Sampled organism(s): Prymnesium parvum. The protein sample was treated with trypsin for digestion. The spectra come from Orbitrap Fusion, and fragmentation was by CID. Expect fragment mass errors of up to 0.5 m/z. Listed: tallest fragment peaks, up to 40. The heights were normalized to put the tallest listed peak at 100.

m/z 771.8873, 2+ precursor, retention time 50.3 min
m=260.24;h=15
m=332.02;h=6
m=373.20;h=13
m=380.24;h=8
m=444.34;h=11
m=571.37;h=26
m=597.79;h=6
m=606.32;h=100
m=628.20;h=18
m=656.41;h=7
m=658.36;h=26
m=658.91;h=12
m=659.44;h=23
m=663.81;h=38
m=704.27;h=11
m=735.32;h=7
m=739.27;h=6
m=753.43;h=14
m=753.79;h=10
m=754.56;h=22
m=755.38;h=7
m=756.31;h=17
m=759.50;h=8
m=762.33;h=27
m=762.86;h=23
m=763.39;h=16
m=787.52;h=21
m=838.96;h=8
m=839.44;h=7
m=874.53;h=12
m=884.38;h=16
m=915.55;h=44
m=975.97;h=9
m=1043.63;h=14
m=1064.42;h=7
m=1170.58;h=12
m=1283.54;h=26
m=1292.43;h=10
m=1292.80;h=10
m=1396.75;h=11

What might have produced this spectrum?
TDDPAQQQSQAILK
Reliability: secure, 99%

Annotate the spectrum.
606.32 y11(2+); 915.55 y8; 663.81 y12(2+); 1283.54 b12; 659.44 y6; 762.86 p-H2O(2+); 787.52 y7; 628.20 b6; 756.31 b7; 884.38 b8; 260.24 y2; 1043.63 y9; 373.20 y3; 1170.58 b11; 444.34 y4; 1396.75 b13; 739.27 b7-NH3; 332.02 b3

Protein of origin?
Uncharacterized protein (AB1Y20_006771, A0AB34J1B5), residues 425 to 438.

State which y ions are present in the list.
y2, y3, y4, y6, y7, y8, y9, y11 and y12.